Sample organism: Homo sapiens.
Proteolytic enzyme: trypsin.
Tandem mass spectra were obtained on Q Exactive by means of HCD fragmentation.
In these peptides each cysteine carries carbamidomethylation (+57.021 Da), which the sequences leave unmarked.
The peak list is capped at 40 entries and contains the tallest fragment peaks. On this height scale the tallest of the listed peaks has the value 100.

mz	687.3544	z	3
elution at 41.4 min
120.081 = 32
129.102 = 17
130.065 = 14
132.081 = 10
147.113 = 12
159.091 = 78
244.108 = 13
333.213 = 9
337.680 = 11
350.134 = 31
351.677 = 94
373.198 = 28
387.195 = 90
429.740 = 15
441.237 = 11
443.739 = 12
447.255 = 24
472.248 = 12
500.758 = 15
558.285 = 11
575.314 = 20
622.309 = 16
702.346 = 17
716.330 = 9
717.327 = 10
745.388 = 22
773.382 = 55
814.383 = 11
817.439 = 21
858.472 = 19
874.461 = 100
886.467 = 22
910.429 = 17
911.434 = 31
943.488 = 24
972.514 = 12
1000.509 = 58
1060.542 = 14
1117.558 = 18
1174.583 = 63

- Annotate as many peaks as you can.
  120.081 [immonium F] | 129.102 [y1-18] | 147.113 [y1] | 159.091 [immonium W] | 244.108 [int(GW)] | 333.213 [y3] | 351.677 [b5(2+)] | 387.195 [b6(2+)] | 441.237 [b3] | 443.739 [b7(2+)] | 447.255 [y4] | 472.248 [b8(2+)] | 500.758 [b9(2+)] | 558.285 [y5-17] | 575.314 [y5] | 622.309 [b11(2+)] | 702.346 [b5] | 745.388 [a6] | 773.382 [b6] | 817.439 [y7] | 858.472 [a7] | 874.461 [y8] | 886.467 [b7] | 943.488 [b8] | 972.514 [a9] | 1000.509 [b9] | 1060.542 [y9] | 1117.558 [y10] | 1174.583 [y11]

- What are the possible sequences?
  FRHFNALGGWGELQNSVK
Confidence: 99%
Next best: none in contention

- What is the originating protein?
  Leukotriene A-4 hydrolase (LTA4H, P09960), residues 338 to 355.

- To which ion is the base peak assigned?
  You are looking at y8 at m/z 874.461, which corresponds to the last 8 residues (GELQNSVK), charge 1+.